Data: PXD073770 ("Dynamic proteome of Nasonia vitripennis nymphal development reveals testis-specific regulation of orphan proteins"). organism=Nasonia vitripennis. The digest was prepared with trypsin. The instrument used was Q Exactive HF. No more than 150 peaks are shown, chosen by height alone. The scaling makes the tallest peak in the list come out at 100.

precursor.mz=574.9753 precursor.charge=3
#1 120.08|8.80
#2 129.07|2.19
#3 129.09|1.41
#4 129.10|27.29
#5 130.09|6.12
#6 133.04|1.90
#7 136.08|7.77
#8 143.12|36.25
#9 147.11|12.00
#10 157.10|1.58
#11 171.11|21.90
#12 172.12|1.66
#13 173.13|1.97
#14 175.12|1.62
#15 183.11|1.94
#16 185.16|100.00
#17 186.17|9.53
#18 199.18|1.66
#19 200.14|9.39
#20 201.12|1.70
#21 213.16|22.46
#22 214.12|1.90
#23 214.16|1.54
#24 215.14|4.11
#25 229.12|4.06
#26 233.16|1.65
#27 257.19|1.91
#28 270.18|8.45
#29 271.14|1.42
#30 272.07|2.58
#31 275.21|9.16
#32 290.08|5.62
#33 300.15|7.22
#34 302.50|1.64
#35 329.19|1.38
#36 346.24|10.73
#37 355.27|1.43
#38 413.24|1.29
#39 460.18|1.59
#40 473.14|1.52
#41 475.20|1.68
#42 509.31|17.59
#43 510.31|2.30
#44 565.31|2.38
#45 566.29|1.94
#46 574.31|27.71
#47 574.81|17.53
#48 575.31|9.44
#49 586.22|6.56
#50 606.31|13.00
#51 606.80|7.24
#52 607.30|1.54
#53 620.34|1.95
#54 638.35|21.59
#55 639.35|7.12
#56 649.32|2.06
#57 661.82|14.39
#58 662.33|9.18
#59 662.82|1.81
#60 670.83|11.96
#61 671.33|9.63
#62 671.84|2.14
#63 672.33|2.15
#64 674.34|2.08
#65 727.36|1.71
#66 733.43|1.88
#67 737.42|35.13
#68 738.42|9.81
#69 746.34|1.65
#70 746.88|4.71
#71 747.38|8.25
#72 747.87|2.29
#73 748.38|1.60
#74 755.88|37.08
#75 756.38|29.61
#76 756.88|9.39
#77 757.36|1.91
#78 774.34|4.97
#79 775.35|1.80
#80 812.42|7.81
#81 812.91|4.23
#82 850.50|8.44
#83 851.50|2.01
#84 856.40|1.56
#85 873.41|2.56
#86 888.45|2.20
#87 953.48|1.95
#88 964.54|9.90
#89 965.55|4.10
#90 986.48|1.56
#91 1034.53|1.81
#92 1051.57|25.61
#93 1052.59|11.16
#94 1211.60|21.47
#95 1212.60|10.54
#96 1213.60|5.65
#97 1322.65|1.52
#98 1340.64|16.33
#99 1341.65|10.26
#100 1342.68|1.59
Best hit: VIGIEC(+57.02)SNIVEYAKK 0.99
Chemical formula: C76H127N19O24S
Explained intensity: 79%
Backbone bonds with an ion: 14 of 14
Measured neutral mass: 1721.904 Da
Stretches of unproven order: none
Fragment annotation: 129.10 [y1-18], 130.09 [y1-17], 133.04 [imm(C(cam))], 136.08 [imm(Y)], 143.12 [IG-28 internal], 147.11 [y1], 171.11 [IG internal], 172.12 [IG internal 13C], 185.16 [a2], 186.17 [a2 13C], 200.14 [AK internal], 201.12 [VE-28 internal], 213.16 [b2], 229.12 [VE internal], 257.19 [y2-18], 270.18 [b3], 272.07 [EC(+57.02)-18 internal], 275.21 [y2], 290.08 [EC(+57.02) internal], 300.15 [GIE internal], 346.24 [y3], 413.24 [IGIE internal], 509.31 [y4], 510.31 [y4 13C], 606.31 [y10^2], 606.80 [y10^2 13C], 607.30 [y10^2 13C2], 620.34 [y5-18], 638.35 [y5], 661.82 [y11-18^2], 662.33 [y11-18^2 13C], 670.83 [y11^2], 727.36 [y12^2], 737.42 [y6], 738.42 [y6 13C], 746.88 [y13-18^2], 747.38 [y13-18^2 13C], 755.88 [y13^2], 756.38 [y13^2 13C], 756.88 [y13^2 13C2], 812.42 [y14^2], 850.50 [y7], 873.41 [b8], 964.54 [y8], 965.55 [y8 13C], 986.48 [b9], 1034.53 [y9-17], 1051.57 [y9], 1211.60 [y10], 1212.60 [y10 13C], 1213.60 [y10 13C2], 1322.65 [y11-18], 1340.64 [y11], 1341.65 [y11 13C]